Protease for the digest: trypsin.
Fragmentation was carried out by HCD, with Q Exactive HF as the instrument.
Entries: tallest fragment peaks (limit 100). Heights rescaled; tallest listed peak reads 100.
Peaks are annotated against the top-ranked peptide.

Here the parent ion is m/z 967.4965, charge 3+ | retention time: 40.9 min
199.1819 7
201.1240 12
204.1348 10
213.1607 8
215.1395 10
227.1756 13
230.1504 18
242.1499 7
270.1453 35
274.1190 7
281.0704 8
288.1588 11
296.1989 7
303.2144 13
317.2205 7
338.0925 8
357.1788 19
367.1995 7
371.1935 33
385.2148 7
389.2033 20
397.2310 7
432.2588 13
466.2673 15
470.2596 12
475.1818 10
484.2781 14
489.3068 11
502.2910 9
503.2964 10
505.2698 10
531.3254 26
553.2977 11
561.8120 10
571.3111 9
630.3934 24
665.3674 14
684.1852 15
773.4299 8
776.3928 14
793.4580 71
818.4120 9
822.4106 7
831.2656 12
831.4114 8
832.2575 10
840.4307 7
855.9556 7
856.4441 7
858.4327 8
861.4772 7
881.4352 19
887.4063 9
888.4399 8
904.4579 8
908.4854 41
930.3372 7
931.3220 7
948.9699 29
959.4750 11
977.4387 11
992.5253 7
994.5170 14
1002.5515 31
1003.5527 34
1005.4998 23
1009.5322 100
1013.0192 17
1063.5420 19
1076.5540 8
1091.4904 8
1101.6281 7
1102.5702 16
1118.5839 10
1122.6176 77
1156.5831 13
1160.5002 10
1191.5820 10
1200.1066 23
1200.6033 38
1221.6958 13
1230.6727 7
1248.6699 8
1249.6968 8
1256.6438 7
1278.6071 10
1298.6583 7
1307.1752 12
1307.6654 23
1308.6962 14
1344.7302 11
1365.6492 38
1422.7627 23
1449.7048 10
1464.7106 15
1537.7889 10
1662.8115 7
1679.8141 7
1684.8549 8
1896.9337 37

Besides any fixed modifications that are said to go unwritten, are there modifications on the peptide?
No, there is none to report.

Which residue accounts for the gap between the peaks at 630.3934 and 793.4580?
Gap of 163.0646 observed, consistent with residue mass 163.0633 for tyrosine (Y).

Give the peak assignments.
  303.2144 y2 +RK
  432.2588 y3 +E
  531.3254 y4 +V
  630.3934 y5 +V
  793.4580 y6 +Y
  397.2310 y6^2
  908.4854 y7 +D
  1009.5322 y8 +T
  505.2698 y8^2
  1122.6176 y9 +I
  561.8120 y9^2
  1221.6958 y10 +V
  1422.7627 y13 +GGS
  1537.7889 y14 +D
  1684.8549 y15 +F
  1896.9337 y17 +PD
  948.9699 y17^2
  1013.0192 y18^2 +K
  1063.5420 y19^2 +T
  1156.5831 y20^2 +W
  1200.1066 y21^2 +S
  1256.6438 y22^2 +L
  1307.1752 y23^2 +T
  288.1588 b3 +TSV
  389.2033 b4 +T
  502.2910 b5 +L
  553.2977 y9-17^2
  1191.5820 y21-17^2
  1298.6583 y23-17^2
  270.1453 b3-18
  371.1935 b4-18
  484.2781 b5-18
  571.3111 b6-18
  858.4327 b8-18
  201.1240 int. VT
  213.1607 int. VI
  215.1395 int. TL
  230.1504 int. TK
  274.1190 int. SW
  475.1818 int. PDFD
  1200.6033 y21^2 iso1
  1307.6654 y23^2 iso1

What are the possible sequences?
- TSVTLSWTKPDFDGGSVITDYVVERK (firm, 99%)

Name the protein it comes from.
Titin (A0A480SN35), residues 22252 to 22277 (not unique: other genes encoding it, 18).

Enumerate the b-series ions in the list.
b3, b4 and b5.